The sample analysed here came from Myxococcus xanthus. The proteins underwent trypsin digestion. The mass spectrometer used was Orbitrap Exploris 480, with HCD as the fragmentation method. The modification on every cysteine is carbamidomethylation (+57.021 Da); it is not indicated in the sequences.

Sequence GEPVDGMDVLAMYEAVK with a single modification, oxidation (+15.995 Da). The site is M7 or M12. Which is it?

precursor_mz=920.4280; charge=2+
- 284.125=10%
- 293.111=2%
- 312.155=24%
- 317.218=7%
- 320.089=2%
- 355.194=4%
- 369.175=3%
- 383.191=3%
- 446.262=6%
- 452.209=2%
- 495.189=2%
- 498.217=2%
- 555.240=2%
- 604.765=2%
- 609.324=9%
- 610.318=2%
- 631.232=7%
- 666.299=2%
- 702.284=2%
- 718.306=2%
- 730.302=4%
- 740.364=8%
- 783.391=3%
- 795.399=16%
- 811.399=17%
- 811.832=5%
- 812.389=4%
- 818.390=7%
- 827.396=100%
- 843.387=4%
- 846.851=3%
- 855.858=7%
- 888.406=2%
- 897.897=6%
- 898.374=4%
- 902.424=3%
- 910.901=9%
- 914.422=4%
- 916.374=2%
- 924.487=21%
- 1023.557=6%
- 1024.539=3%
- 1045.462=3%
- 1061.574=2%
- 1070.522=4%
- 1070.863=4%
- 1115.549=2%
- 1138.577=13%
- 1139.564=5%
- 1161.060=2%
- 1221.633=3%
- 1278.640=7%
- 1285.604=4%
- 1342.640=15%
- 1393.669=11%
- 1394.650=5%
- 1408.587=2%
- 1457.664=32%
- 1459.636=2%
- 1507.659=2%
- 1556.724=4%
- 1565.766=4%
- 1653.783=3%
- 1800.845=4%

The peptide is GEPVDGM[+15.9949]DVLAMYEAVK, with the modification on M7. Localization to M7 is in line with y7 at 811.399, y8 at 924.487 and y10 at 1138.577; localization to M12 is not.

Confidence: near certain
Fragment matches:
284.125,b3
293.111,int. YE
312.155,int. PVD
317.218,y3
320.089,int. DGM[+15.9949]
369.175,int. PVDG
383.191,b4
446.262,y4
495.189,int. AMYE
498.217,b5
555.240,b6
609.324,y5
702.284,b7
740.364,y6
795.399,y15-CH4SO++
811.399,y7
818.390,y15-H2O++
827.396,y15++
898.374,b9-H2O
916.374,b9
924.487,y8
1023.557,y9
1138.577,y10
1278.640,y12-CH4SO
1285.604,y11
1342.640,y12
1393.669,y13-CH4SO
1457.664,y13
1459.636,b14-CH4SO
1556.724,y14
1653.783,y15